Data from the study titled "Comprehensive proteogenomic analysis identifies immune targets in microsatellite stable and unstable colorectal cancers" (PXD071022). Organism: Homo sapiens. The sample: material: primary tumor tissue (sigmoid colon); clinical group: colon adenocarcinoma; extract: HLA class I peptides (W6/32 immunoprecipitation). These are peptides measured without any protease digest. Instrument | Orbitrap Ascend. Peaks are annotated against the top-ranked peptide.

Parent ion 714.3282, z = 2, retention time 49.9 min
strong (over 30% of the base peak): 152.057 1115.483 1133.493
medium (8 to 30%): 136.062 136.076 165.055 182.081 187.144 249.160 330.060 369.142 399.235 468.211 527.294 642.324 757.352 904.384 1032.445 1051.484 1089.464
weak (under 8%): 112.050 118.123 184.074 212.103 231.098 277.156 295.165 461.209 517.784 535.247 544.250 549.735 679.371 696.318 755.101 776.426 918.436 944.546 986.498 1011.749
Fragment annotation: {"b9-H2O": 1115.483, "b9": 1133.493, "b6": 757.352, "imm(Y)": 136.076, "b7": 904.384, "b5": 642.324, "b4": 527.294, "b8": 1032.445, "y1": 182.081, "b3": 399.235, "y2": 295.165, "y2-H2O": 277.156}
Leading candidate: REIQDDM[Oxidation]QTLY (almost certain, 99%)
Chemical formula: C59H94N16O23S; Precursor error: +1.4 ppm; Share of listed intensity explained: 54%; Bond coverage: 8 of 10; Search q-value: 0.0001; Species: Homo sapiens; Observed mass: 1426.642 Da; Stretches of unproven order: R1-I3